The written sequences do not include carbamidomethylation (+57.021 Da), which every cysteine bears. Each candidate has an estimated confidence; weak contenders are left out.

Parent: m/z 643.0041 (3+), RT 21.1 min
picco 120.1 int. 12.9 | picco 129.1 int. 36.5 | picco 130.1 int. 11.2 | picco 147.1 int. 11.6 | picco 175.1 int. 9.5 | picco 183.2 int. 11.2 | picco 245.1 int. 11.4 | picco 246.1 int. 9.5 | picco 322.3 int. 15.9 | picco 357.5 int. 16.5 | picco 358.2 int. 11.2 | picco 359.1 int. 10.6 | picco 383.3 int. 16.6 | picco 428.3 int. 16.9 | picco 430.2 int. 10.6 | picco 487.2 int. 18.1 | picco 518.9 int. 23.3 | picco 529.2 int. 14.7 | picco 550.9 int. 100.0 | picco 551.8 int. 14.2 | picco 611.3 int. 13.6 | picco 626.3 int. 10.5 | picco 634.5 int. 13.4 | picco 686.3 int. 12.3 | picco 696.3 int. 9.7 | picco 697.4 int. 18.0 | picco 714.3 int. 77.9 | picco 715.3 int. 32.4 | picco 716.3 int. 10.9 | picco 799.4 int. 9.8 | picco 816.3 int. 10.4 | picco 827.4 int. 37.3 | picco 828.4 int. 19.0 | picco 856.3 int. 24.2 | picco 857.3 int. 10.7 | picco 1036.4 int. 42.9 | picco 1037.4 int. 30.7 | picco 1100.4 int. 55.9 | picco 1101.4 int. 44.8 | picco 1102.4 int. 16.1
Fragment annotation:
| m/z | ion |
|---|---|
| 147.1 | y1 +K |
| 246.1 | y2 +V |
| 383.3 | y3 +H |
| 611.3 | y5 +LD |
| 856.3 | y7 +NM |
| 1100.4 | y9 +PM[Oxidation] |
| 550.9 | y9++ |
| 430.2 | b4 |
| 529.2 | b5 +V |
| 322.3 | b6++ +N |
| 714.3 | b7 +A |
| 827.4 | b8 +I |
| 129.1 | y1-H2O |
| 626.3 | b6-NH3 |
| 696.3 | b7-H2O |
| 697.4 | b7-NH3 |
| 686.3 | a7 |
| 828.4 | b8 iso1 |
| 857.3 | y7 iso1 |
| 1101.4 | y9 iso1 |
Match: KVAMVNAIPM[Oxidation]NMLDHVK
Est. probability: 0.80
Other candidates: KVAMVNAIPMNM[Oxidation]LDHVK (confidence 0.15)
Observed mass: 1925.990 Da

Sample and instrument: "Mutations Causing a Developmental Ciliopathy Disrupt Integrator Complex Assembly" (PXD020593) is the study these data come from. Organisms in this study: Drosophila melanogaster and Homo sapiens. Sample details: strain: S2. Proteolysis: trypsin. Which instrument? Orbitrap Fusion. MS2 resolution: low (0.5 m/z tolerance).